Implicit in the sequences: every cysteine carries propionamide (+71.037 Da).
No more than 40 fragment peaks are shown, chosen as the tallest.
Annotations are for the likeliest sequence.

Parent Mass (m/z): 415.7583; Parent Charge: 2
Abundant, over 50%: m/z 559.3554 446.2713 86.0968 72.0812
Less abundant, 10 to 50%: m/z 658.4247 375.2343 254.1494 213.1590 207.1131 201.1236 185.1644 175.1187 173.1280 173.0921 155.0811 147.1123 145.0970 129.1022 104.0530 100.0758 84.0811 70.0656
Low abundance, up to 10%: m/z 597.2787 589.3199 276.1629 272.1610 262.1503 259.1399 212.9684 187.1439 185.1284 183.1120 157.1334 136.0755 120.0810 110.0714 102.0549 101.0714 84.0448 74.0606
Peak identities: imm. V at 72.0812, imm. T at 74.0606, imm. L/I at 86.0968, a2+ at 145.0970, b2-H2O+ at 155.0811, int. IA-CO at 157.1334, b2+ at 173.0921, int. TV-CO at 173.1280, y1+ at 175.1187, int. TV-H2O at 183.1120, int. IA at 185.1284, int. VI-CO at 185.1644, int. TV at 201.1236, int. VI at 213.1590, b3-H2O+ at 254.1494, y2-NH3+ at 259.1399, b3+ at 272.1610, y2+ at 276.1629, y3+ at 375.2343, y4+ at 446.2713, y5+ at 559.3554, y6+ at 658.4247
Likeliest peptide: ATVIAVTR
Probability: 99%
PTMs: none | Chemical formula: C36H67N11O11 | Matched intensity: 78% | Cleavages seen: 6 of 7 | Protein match: Pyruvate kinase (PKLR, A0AAA9SCU3) | Taxon: Bos taurus | Neutral mass: 829.502 Da

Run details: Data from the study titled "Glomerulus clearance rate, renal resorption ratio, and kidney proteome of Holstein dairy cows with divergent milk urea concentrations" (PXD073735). The material is from Bos taurus. The digestion used trypsin. Recorded on Q Exactive HF.